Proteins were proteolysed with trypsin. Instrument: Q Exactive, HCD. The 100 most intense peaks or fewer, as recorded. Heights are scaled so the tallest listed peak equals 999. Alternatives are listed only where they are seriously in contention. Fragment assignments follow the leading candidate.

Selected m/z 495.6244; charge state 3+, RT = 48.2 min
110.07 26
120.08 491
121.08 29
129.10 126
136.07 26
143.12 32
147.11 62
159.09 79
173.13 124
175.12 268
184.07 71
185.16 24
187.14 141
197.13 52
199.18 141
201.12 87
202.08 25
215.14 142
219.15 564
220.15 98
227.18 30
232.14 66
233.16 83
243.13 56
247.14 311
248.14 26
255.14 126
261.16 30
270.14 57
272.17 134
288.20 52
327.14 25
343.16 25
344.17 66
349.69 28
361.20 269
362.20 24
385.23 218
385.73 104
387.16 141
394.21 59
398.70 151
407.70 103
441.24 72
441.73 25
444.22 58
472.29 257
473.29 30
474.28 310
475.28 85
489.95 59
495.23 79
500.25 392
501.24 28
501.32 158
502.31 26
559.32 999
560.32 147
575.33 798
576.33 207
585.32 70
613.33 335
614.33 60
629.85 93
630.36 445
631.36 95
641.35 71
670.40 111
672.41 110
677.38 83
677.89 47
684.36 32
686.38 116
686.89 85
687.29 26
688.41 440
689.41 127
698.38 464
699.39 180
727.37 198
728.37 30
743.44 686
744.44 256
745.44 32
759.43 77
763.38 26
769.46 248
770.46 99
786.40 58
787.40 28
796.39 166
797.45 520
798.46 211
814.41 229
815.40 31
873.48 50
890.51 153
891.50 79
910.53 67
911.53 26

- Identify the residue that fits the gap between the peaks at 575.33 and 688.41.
  They sit 113.08 apart, and that matches leucine or isoleucine (L/I) (residue mass 113.08).

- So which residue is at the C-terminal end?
  It is arginine (R).

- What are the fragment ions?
  175.12 y1 +R | 361.20 y2 +W | 474.28 y3 +L | 575.33 y4 +T | 688.41 y5 +L | 629.85 y10^2 | 686.38 y11^2 +I | 227.18 b2 +II | 641.35 b5 +REE | 698.38 b6 +G | 349.69 b6^2 | 797.45 b7 +V | 910.53 b8 +L | 344.17 y2-NH3 | 670.40 y5-H2O | 677.38 y11-H2O^2 | 199.18 a2 | 769.46 a7 | 489.95 p-NH3^3 | 159.09 imm. W | 362.20 y2 iso1 | 475.28 y3 iso1 | 576.33 y4 iso1 | 686.89 y11^2 iso1 | 689.41 y5 iso1 | 699.39 b6 iso1 | 770.46 a7 iso1 | 798.46 b7 iso1 | 911.53 b8 iso1

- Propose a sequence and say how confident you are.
  IIREEGVLTLWR
Confidence: 0.99
Further peaks fit a co-eluting peptide: RDDLLNSLSSIPR, charge 3, m/z 495.94; its peaks: 272.17 y2 | 387.16 b3 | 472.29 y4 | 500.25 b4 | 559.32 y5 | 613.33 b5 | 672.41 y6 | 727.37 b6 | 759.43 y7 | 814.41 b7 | 873.48 y8